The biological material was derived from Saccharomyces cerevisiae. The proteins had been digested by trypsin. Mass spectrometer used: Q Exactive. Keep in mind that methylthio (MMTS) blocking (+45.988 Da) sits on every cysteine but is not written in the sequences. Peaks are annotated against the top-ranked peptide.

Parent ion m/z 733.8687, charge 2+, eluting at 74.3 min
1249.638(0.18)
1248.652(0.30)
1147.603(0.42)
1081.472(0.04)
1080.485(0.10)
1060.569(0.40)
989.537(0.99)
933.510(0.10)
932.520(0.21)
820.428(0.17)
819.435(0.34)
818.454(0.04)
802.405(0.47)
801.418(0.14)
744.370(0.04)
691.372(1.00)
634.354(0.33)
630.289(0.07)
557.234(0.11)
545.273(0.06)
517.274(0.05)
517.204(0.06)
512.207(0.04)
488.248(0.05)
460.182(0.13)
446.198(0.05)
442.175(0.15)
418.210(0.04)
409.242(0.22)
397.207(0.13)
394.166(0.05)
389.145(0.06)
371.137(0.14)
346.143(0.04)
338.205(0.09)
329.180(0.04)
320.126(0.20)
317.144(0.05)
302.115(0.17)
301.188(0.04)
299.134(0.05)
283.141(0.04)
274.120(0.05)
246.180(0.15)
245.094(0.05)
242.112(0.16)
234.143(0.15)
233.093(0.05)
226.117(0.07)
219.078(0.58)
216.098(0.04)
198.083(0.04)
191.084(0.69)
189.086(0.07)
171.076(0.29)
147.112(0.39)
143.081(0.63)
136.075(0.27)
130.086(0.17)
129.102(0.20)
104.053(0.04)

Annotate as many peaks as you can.
y1 +K 147.112, y2 +V 246.180, y3 +Y 409.242, y5 +PQ 634.354, y6 +G 691.372, y7 +Q 819.435, y8 +L 932.520, y9 +G 989.537, y10 +A 1060.569, y11 +S 1147.603, y12 +T 1248.652, b2 +SM 219.078, b3 +T 320.126, y1-H2O 129.102, y1-NH3 130.086, y7-NH3 802.405, b3-H2O 302.115, b4-H2O 389.145, b5-H2O 460.182, b6-H2O 517.204, b7-H2O 630.289, a2 191.084, int(TS-H2O) 171.076, int(TS) 189.086, int(SAG) 216.098, int(PQ) 226.117, int(MT) 233.093, int(QGP) 283.141, int(TSAG) 317.144, int(SAGL) 329.180, int(GPQY) 446.198, int(PQYV) 488.248, M immonium 104.053, Y immonium 136.075

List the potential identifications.
SMTSAGLQGPQYVK
Probability: 99%
Close rivals: n/a

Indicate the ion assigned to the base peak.
Peak m/z 691.372 -> y6: the last 6 residues (GPQYVK), charge 1+.